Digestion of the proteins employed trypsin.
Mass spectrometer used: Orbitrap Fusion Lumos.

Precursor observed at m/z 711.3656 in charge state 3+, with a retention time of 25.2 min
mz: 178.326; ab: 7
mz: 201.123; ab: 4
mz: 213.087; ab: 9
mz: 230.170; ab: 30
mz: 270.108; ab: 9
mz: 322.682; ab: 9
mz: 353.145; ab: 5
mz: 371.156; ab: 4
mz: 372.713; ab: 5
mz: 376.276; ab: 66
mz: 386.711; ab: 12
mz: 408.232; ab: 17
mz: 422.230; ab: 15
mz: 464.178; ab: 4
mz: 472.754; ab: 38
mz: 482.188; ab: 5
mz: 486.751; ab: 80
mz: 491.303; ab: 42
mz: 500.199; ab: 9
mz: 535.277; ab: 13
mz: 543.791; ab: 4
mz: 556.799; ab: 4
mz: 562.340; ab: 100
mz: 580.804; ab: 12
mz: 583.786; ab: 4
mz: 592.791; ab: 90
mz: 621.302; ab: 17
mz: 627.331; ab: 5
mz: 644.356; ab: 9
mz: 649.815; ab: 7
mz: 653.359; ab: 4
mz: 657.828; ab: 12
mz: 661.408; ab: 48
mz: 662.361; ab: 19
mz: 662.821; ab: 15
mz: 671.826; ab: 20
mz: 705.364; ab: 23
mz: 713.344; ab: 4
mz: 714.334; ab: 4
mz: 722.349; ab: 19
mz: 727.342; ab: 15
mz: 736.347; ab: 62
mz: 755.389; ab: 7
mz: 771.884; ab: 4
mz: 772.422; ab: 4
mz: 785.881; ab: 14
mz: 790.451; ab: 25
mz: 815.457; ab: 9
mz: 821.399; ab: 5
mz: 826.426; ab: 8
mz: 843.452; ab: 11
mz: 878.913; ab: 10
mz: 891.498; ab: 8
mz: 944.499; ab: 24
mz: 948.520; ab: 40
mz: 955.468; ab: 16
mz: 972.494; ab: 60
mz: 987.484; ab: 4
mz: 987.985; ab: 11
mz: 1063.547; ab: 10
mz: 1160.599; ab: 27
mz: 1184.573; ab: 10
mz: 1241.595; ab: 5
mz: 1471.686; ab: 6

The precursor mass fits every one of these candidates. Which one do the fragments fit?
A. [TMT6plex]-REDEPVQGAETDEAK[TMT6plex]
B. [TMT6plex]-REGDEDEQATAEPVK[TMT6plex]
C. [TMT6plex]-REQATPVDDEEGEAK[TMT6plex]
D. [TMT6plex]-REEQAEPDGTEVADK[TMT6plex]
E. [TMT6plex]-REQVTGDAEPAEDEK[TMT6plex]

D

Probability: 99%
Explained peaks: PD internal 213.087, cleaved tag 230.170, PDG internal 270.108, b(3)^2+ 322.682, PDGT internal 371.156, y(1) 376.276, b(4)^2+ 386.711, b(5)^2+ 422.230, b(6)^2+ 486.751, y(2) 491.303, PDGTE internal 500.199, b(7)^2+ 535.277, y(3) 562.340, y(9)^2+ 580.804, b(8)-H2O^2+ 583.786, b(8)^2+ 592.791, b(9)^2+ 621.302, b(3)-NH3 627.331, b(3) 644.356, y(4) 661.408, b(10)-H2O^2+ 662.821, b(10)^2+ 671.826, p-H2O^3+ 705.364, b(11)-H2O^2+ 727.342, b(11)^2+ 736.347, b(4)-NH3 755.389, b(4) 772.422, b(12)^2+ 785.881, y(5) 790.451, a(5) 815.457, b(13)^2+ 821.399, b(5)-NH3 826.426, b(5) 843.452, b(14)^2+ 878.913, y(6) 891.498, a(6) 944.499, y(7) 948.520, b(6)-NH3 955.468, b(6) 972.494, y(8) 1063.547, y(9) 1160.599, b(8) 1184.573, b(9) 1241.595, b(11) 1471.686